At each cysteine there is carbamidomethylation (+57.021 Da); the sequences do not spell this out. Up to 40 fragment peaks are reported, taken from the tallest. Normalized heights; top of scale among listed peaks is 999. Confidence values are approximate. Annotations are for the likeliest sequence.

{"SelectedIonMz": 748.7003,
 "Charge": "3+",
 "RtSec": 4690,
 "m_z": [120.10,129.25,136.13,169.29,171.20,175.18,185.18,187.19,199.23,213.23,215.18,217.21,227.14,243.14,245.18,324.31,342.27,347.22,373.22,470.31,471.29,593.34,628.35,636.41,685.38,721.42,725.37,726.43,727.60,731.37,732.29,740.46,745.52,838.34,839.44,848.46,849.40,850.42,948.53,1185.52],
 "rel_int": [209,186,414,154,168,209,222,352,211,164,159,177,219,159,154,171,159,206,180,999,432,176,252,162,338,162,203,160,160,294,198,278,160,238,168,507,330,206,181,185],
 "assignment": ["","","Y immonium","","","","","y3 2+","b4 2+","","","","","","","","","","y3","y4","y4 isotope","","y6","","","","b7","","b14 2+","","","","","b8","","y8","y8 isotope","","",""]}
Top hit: IPDAVDNICGEIVGYGTPPEK 90%
Modified residues: only the fixed ones | Formula: C98H154N24O34S | Precursor error: +0.5 ppm | Share of listed intensity explained: 44% | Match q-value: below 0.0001 | Protein: Uncharacterized protein (SPN3US_0004, G5DE97) | Species: Salmonella phage | Precursor neutral mass: 2243.079 Da | Order not shown by the fragments: I1-A4, V5-N7, C9-V13, G16-T17, P19-K21

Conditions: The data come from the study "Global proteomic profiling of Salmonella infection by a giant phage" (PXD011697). Biological source: Salmonella phage SPN3US. Conditions of this sample: material: cells; medium: M9CA medium with glucose. The peptides come from proteins digested with trypsin. Measured on Orbitrap Fusion Lumos. The fragment scans are low resolution (about ±0.5 m/z).